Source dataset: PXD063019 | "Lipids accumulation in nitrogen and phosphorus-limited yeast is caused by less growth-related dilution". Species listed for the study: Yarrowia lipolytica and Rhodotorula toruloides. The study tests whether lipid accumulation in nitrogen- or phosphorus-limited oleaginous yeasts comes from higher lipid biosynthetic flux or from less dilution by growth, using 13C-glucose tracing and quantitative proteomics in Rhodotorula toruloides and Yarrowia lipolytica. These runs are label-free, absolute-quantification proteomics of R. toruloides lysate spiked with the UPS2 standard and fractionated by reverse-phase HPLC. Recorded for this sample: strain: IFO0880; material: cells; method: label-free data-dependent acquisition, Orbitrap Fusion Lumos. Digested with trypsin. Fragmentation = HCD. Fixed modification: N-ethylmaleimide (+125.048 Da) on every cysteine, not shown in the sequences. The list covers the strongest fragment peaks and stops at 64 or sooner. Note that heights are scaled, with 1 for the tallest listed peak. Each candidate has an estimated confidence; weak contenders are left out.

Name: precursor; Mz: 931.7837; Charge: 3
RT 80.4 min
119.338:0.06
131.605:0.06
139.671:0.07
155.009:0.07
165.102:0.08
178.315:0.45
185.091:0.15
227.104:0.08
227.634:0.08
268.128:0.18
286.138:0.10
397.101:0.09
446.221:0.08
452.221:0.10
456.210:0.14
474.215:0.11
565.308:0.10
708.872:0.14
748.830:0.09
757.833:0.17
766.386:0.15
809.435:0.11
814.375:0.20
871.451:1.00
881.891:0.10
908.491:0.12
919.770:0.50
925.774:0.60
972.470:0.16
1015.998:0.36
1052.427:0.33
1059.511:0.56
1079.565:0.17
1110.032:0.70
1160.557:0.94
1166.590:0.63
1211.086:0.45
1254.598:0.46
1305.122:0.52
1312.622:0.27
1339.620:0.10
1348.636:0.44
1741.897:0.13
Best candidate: PSTSTTTSSSDPLDHLSGNVLMLGGYR
Est. probability: 0.99
Modifications: none
Calculated mass: 2792.3287 Da
Bonds covered: 19 of 26
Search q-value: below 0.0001
Order not shown by the fragments: S10-D11, P12-L13, G18-N19, L21-M22, G24-R27
Assigned peaks: y4 at 452.221, y5 at 565.308, y7 at 809.435, y8 at 908.491, y10 at 1079.565, y11 at 1166.590, y13++ at 708.872, y14++ at 766.386, y16 at 1741.897, y16++ at 871.451, y18++ at 972.470, y19++ at 1015.998, y20++ at 1059.511, y21++ at 1110.032, y22++ at 1160.557, y23++ at 1211.086, y24++ at 1254.598, y25++ at 1305.122, y26++ at 1348.636, b2 at 185.091, b3 at 286.138, b5 at 474.215, b11 at 1052.427, b15++ at 757.833, b16++ at 814.375, y26-H2O++ at 1339.620, b3-H2O at 268.128, b5-H2O at 456.210, b15-H2O++ at 748.830, a5 at 446.221, precursor-H2O+++ at 925.774